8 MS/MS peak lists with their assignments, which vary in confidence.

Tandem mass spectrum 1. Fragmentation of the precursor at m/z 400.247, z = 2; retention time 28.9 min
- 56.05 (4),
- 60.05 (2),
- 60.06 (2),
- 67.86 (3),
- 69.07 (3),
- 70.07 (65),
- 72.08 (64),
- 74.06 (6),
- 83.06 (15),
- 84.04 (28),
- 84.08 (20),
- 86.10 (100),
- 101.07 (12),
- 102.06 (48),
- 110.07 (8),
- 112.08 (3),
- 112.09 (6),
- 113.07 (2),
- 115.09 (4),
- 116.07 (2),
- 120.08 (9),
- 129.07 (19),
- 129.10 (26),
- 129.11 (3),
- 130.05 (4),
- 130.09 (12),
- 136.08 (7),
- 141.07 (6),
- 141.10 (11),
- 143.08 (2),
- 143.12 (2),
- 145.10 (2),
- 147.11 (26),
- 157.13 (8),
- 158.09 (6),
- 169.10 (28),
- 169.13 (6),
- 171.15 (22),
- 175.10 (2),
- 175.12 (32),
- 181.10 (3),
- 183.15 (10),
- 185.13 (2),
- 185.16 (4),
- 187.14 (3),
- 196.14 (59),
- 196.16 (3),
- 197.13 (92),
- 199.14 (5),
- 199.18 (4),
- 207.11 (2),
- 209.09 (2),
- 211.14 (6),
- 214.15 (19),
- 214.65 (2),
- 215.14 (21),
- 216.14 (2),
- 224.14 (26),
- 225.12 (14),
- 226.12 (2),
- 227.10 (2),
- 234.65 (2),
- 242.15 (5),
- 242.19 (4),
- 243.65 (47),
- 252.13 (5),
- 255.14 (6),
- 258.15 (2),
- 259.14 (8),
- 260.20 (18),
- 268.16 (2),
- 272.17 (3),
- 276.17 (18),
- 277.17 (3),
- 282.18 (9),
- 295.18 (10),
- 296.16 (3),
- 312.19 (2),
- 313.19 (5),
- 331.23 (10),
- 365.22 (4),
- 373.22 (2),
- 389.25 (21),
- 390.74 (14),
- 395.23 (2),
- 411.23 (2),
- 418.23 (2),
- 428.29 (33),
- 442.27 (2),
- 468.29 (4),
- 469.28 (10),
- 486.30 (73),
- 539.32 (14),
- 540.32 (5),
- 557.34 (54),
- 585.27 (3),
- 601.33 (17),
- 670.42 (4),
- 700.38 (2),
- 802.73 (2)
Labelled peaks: 175.12 (y1), 276.17 (y2), 389.25 (y3), 486.30 (y4), 243.65 (y4^2), 557.34 (y5), 670.42 (y6), 242.15 (b2), 313.19 (b3), 158.09 (y1-NH3), 259.14 (y2-NH3), 468.29 (y4-H2O), 469.28 (y4-NH3), 234.65 (y4-H2O^2), 540.32 (y5-NH3), 224.14 (b2-H2O), 225.12 (b2-NH3), 295.18 (b3-H2O), 296.16 (b3-NH3), 101.07 (a1), 214.15 (a2), 390.74 (p-H2O^2), 141.10 (int. AP-CO), 157.13 (int. LA-CO), 169.10 (int. AP), 183.15 (int. PL-CO), 185.13 (int. LA), 187.14 (int. LT-CO), 197.13 (int. LT-H2O), 211.14 (int. PL), 215.14 (int. LT), 282.18 (int. LAP), 312.19 (int. PLT), 70.07 (immonium P), 74.06 (immonium T), 84.04 (immonium Q-NH3), 86.10 (immonium L/I), 112.09 (immonium R-NH3)
Proposed sequence: QLAPLTR at M+1 (prob. 0.99)
PTMs: none
Formula: C35H63N11O10
Stretches of unproven order: none

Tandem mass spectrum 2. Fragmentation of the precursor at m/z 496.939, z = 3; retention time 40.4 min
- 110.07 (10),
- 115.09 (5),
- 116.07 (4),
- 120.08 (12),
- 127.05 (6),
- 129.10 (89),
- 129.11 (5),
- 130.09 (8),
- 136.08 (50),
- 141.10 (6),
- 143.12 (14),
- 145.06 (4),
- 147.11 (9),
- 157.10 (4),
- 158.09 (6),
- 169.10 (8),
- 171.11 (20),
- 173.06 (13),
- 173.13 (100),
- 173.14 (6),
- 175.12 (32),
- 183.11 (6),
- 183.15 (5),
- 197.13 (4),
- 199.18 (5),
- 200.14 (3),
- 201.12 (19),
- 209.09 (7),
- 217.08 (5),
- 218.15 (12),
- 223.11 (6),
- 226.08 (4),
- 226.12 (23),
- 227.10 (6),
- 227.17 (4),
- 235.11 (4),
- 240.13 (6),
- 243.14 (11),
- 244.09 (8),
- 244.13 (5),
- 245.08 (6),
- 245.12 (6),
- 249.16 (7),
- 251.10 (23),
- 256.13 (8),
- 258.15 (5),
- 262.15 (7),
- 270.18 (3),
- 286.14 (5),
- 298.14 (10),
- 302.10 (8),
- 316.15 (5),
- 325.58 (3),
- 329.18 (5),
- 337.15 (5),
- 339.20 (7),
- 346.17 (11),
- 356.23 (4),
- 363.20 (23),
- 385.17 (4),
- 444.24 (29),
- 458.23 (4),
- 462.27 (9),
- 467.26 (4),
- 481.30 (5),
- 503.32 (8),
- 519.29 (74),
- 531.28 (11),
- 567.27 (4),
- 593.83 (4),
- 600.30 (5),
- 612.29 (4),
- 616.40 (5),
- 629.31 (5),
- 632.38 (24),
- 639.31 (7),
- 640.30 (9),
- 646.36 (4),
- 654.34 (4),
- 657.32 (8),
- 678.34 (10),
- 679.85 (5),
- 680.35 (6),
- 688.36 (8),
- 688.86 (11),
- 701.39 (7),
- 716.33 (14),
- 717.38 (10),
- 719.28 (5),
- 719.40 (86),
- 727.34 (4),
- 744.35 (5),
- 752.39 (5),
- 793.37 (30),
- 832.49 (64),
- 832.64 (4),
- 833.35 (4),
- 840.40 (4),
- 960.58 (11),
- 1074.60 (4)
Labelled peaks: no ion series assigned
Proposed sequence: unknown

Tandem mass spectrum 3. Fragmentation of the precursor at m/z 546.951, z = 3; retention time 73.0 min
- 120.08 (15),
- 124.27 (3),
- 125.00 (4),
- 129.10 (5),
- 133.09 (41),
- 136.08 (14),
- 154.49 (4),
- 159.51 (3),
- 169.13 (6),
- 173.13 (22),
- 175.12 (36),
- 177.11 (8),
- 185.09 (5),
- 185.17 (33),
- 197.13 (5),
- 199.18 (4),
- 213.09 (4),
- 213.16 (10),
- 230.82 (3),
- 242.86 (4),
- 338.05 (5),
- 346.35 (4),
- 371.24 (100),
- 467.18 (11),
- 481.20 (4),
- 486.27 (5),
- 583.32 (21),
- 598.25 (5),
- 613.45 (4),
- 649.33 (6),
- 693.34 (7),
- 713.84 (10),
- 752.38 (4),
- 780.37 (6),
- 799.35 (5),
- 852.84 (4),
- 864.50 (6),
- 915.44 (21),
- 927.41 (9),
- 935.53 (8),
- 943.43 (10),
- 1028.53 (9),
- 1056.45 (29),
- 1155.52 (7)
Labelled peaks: 175.12 (y1), 371.24 (y3), 486.27 (y4), 583.32 (y5), 649.33 (y11^2), 713.84 (y12^2), 213.16 (b2), 693.34 (b6), 780.37 (b7), 943.43 (b8), 185.17 (a2), 752.38 (a7), 915.44 (a8), 169.13 (int. PV-CO), 185.09 (int. PD-CO), 197.13 (int. PV), 213.09 (int. PD), 136.08 (immonium Y)
Proposed sequence: LVETLDSYIPDPVR + a sodium ion in place of a proton (+21.982 Da) (site open) (prob. 0.90)

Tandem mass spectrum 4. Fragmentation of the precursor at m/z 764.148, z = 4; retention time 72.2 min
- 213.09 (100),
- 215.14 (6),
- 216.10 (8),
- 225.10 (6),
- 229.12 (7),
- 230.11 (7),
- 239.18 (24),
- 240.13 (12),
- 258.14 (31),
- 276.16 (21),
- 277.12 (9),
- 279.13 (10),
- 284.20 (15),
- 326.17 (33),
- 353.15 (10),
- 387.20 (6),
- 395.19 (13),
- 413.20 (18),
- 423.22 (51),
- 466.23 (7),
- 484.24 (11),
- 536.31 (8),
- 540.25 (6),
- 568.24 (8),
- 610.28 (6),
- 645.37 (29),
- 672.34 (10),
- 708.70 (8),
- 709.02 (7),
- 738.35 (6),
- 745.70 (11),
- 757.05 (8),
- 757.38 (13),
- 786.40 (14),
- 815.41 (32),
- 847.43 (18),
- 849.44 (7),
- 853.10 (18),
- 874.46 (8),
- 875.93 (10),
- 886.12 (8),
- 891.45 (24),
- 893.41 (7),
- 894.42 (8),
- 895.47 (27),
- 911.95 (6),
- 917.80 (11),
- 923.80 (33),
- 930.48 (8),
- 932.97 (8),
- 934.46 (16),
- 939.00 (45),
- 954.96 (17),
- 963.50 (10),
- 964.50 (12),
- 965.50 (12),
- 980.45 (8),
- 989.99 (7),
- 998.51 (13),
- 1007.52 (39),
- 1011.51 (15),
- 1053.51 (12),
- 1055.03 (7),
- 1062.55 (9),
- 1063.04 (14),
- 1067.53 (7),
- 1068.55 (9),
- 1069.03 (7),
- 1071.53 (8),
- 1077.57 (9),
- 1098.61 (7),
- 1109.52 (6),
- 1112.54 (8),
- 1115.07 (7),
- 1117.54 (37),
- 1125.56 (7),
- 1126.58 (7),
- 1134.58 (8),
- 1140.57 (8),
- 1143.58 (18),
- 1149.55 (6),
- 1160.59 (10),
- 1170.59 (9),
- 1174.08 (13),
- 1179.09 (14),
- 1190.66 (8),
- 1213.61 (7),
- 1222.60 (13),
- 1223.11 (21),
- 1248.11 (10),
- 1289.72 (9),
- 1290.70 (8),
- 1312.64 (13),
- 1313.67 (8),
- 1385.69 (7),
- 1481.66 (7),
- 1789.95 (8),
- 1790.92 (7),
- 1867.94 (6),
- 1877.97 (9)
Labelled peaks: 276.16 (y2), 423.22 (y3), 536.31 (y4), 1077.57 (y8), 1190.66 (y9), 1289.72 (y10), 645.37 (y10^2), 1789.95 (y16), 895.47 (y16^2), 939.00 (y17^2), 1007.52 (y18^2), 1071.53 (y19^2), 1115.07 (y20^2), 1143.58 (y21^2), 1179.09 (y22^2), 786.40 (y22^3), 1222.60 (y23^2), 815.41 (y23^3), 853.10 (y24^3), 891.45 (y25^3), 923.80 (y26^3), 284.20 (b3), 258.14 (y2-H2O), 930.48 (y17-NH3^2), 998.51 (y18-H2O^2), 1062.55 (y19-H2O^2), 1063.04 (y19-NH3^2), 1134.58 (y21-H2O^2), 1170.59 (y22-NH3^2), 1213.61 (y23-H2O^2), 213.09 (int. PD), 215.14 (int. IT), 216.10 (int. SQ), 225.10 (int. HS), 229.12 (int. DL), 277.12 (int. FE), 326.17 (int. PDL), 413.20 (int. PDLS), 484.24 (int. PDLSA), 1223.11 (y23^2+i)
Proposed sequence: IAVPDLSAGSQHSGGGITDVLREQQIFEK at M+1 (prob. 0.99)
PTMs: none
Formula: C132H214N38O45
Stretches of unproven order: I1-V3, G14-D19, R22-Q25, E28-K29

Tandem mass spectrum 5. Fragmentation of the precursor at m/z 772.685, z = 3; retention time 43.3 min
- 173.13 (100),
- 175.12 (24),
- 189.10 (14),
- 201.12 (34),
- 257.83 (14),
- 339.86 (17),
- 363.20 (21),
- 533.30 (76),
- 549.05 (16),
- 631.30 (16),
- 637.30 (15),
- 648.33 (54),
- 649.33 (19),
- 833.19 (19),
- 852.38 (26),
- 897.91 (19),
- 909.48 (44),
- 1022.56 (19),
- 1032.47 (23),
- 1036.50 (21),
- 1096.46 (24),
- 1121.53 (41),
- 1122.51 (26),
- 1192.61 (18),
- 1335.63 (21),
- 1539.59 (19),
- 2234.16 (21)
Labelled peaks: 175.12 (y1), 363.20 (y3), 533.30 (y5), 648.33 (y6), 852.38 (y8), 1096.46 (y10), 201.12 (b2), 1121.53 (b10), 1335.63 (b12), 631.30 (y6-NH3), 173.13 (a2)
Proposed sequence: SIQEYRDTAGVDEGM(ox)N(deam)GLSTR (prob. 0.90)
PTMs: oxidation on M15 and deamidation on N16
Formula: C93H150N28O39S
Stretches of unproven order: S1-I2, Q3-G10, G14-M15, G17-L18, S19-T20

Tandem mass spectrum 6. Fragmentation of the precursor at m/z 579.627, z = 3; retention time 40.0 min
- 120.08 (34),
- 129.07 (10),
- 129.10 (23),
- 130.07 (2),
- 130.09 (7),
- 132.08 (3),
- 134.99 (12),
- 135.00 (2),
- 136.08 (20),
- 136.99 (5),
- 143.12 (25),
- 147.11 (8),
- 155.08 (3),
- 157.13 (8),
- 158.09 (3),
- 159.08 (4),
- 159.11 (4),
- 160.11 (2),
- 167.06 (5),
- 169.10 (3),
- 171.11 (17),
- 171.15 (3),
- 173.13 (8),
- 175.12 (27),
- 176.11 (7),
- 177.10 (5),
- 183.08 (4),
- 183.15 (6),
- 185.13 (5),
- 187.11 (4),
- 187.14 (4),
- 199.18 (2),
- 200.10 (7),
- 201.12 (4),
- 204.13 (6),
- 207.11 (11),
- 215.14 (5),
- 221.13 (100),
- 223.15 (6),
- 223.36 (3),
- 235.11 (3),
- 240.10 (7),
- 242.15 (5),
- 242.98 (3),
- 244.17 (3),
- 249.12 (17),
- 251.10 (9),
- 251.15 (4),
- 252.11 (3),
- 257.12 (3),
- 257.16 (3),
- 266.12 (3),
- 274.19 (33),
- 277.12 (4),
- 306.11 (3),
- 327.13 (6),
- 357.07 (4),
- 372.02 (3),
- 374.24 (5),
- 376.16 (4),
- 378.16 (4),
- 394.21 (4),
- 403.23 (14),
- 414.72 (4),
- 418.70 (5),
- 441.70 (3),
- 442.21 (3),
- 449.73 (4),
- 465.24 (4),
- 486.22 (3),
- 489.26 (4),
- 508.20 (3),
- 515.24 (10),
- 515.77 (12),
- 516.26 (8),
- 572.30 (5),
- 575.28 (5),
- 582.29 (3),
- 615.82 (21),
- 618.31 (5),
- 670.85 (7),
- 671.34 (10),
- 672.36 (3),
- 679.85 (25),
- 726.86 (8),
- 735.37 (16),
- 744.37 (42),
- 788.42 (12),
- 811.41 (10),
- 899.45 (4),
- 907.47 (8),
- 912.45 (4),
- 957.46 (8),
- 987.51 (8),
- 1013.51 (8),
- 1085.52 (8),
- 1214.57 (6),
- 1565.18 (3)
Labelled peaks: 175.12 (y1), 274.19 (y2), 403.23 (y3), 575.28 (y5), 414.72 (y7^2), 465.24 (y8^2), 515.77 (y9^2), 572.30 (y10^2), 615.82 (y11^2), 679.85 (y12^2), 744.37 (y13^2), 249.12 (b2), 378.16 (b3), 158.09 (y1-NH3), 257.16 (y2-NH3), 811.41 (y7-NH3), 912.45 (y8-NH3), 1013.51 (y9-NH3), 670.85 (y12-H2O^2), 671.34 (y12-NH3^2), 735.37 (y13-H2O^2), 221.13 (a2), 173.13 (int. SI-CO), 187.14 (int. IT-CO), 201.12 (int. SI), 215.14 (int. IT), 277.12 (int. FE), 120.08 (immonium F)
Proposed sequence: TFEQSITTPRGDEVR at M+1 (prob. 0.99)
PTMs: none
Formula: C73H118N22O27
Stretches of unproven order: T1-F2, P9-R10, G11-D12

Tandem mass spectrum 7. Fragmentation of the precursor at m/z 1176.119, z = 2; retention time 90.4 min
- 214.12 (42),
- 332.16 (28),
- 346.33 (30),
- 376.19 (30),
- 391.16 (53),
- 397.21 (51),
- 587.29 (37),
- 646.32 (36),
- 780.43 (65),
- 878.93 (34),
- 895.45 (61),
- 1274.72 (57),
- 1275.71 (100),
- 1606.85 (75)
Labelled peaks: 397.21 (y3), 780.43 (y7), 895.45 (y8), 1275.71 (y12), 1606.85 (y15), 214.12 (b3), 646.32 (b7), 332.16 (int. PYA), 376.19 (int. FDL), 391.16 (int. AGFD)
Proposed sequence: AAAGFDLVPYAPGIIN(deam)NVGLYSK (prob. 0.85); alternatively something unlisted (prob. 0.15)
PTMs: deamidation on N16
Formula: C110H167N25O32
Stretches of unproven order: G4-L7, P9-A11, P12-I15, N17-L20, Y21-K23

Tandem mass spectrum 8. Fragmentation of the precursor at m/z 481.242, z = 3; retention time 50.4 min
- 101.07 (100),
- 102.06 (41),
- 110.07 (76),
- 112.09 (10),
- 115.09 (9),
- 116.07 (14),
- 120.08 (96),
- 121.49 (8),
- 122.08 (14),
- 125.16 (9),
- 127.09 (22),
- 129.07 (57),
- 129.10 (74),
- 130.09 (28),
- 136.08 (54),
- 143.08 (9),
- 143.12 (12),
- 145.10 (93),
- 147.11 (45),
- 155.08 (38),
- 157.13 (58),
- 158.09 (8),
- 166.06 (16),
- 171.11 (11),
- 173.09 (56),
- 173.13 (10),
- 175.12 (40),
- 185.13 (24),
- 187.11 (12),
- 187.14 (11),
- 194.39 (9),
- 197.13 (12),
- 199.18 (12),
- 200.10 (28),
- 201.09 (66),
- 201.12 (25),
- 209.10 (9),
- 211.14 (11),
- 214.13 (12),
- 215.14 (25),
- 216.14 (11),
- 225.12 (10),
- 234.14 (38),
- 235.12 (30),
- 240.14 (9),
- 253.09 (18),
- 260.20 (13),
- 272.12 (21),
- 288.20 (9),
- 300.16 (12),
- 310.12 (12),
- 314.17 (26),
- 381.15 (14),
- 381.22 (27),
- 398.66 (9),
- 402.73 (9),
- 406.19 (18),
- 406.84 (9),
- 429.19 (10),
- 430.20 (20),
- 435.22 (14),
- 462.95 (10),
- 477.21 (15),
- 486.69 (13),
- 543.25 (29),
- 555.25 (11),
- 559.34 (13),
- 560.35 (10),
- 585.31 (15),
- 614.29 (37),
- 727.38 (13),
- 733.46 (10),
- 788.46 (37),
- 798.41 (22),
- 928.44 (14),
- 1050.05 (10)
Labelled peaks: 147.11 (y1), 234.14 (y2), 406.19 (y4), 543.25 (y5), 614.29 (y6), 727.38 (y7), 798.41 (y8), 129.07 (b2), 200.10 (b3), 129.10 (y1-H2O), 130.09 (y1-NH3), 216.14 (y2-H2O), 101.07 (a2), 272.12 (int. AAE), 310.12 (int. HGD), 314.17 (int. EAI), 102.06 (immonium E), 110.07 (immonium H)
Proposed sequence: GAAEAIEAIAHGDSK at M+2 (prob. 0.99)
PTMs: none
Formula: C60H98N18O23
Stretches of unproven order: G1-A2, E4-E7, G12-D13

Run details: Digestion was done with trypsin. The spectra come from Q Exactive, and fragmentation was by HCD.